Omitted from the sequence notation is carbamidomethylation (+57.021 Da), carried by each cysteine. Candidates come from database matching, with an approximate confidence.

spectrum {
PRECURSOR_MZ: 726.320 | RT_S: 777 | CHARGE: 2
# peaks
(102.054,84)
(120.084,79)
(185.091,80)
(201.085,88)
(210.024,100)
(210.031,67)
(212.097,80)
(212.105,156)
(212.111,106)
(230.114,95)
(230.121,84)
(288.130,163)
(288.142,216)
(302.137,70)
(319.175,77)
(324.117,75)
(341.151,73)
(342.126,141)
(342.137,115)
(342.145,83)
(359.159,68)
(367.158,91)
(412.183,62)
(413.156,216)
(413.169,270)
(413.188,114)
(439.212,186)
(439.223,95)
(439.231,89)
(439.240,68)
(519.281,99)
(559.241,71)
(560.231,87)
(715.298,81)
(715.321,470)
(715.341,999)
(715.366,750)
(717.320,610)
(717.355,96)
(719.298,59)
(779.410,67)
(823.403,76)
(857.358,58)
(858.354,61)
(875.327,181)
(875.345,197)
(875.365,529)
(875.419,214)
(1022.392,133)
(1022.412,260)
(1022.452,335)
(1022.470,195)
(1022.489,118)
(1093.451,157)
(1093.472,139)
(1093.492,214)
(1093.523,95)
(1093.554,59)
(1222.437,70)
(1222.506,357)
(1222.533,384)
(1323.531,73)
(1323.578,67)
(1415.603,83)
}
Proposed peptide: QTEAFCPNNASGR (confidence 0.99)
Mods: only the fixed ones
Elemental formula: C58H90N20O22S
Backbone bonds with an ion: 6 of 12
Observed mass: 1450.625 Da
Assignments: y7 (715.341) | precursor-H2O²⁺ (717.320) | y11 (1222.533) | y9 (1022.452) | b4-NH3 (413.169) | y10 (1093.492) | b2-H2O (212.105) | b3-NH3 (342.126) | b2 (230.114) | b5-NH3 (560.231) | Imm-E (102.054) | y3 (319.175) | b3-H2O (341.151) | TEA internal (302.137) | b3 (359.159) | y12 (1323.578) | b4-H2O (412.183) | y8-NH3 (858.354) | y8-H2O (857.358)

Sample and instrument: The sample originates from Streptomyces globisporus. Conditions of this sample: material: mycelium; setting: rhizosphere isolate of wild medicinal plants; medium: ISP-4 broth; time: 3 days growth; extract: intracellular proteins, tryptic digest. Proteins were digested with trypsin. Tandem mass spectra were obtained on TripleTOF 5600.